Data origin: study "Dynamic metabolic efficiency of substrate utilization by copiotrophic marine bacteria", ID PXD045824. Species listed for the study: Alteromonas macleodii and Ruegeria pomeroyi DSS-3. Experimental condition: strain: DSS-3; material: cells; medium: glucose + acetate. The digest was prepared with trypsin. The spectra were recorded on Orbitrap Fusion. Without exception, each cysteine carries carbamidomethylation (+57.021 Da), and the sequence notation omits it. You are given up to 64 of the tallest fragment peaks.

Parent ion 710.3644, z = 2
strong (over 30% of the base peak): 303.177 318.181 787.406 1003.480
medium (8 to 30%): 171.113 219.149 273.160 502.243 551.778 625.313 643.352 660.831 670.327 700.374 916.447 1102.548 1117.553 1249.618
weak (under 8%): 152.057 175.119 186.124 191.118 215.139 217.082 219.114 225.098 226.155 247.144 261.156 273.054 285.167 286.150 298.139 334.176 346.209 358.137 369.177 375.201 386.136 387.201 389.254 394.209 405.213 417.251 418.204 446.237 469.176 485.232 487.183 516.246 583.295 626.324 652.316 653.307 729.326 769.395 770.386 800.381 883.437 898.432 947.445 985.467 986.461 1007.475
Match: VAFVSESGPKDQR
Confidence: 0.99
Error: -0.8 ppm | Source protein: Tol-Pal system protein TolB (tolB, Q5LNU4) | Protein's organism: Ruegeria pomeroyi | Observed mass: 1418.714 Da | Order not shown by the fragments: P9-K10
Identified fragments: [(171.113, "b2"), (175.119, "y1"), (191.118, "AF-CO internal"), (217.082, "SE internal"), (219.114, "AF internal"), (219.149, "FV-CO internal"), (226.155, "PK internal"), (247.144, "FV internal"), (285.167, "y2-H2O"), (286.150, "y2-NH3"), (303.177, "y2"), (318.181, "b3"), (334.176, "FVS internal"), (389.254, "a4"), (394.209, "y7++"), (405.213, "AFVS internal"), (417.251, "b4"), (418.204, "y3"), (502.243, "y9++"), (551.778, "y10++"), (625.313, "y11++"), (626.324, "y5-NH3"), (643.352, "y5"), (652.316, "y12-NH3++"), (660.831, "y12++"), (700.374, "y6"), (769.395, "y7-H2O"), (770.386, "y7-NH3"), (787.406, "y7"), (898.432, "y8-H2O"), (916.447, "y8"), (985.467, "y9-H2O"), (986.461, "y9-NH3"), (1003.480, "y9"), (1102.548, "y10"), (1117.553, "b11"), (1249.618, "y11")]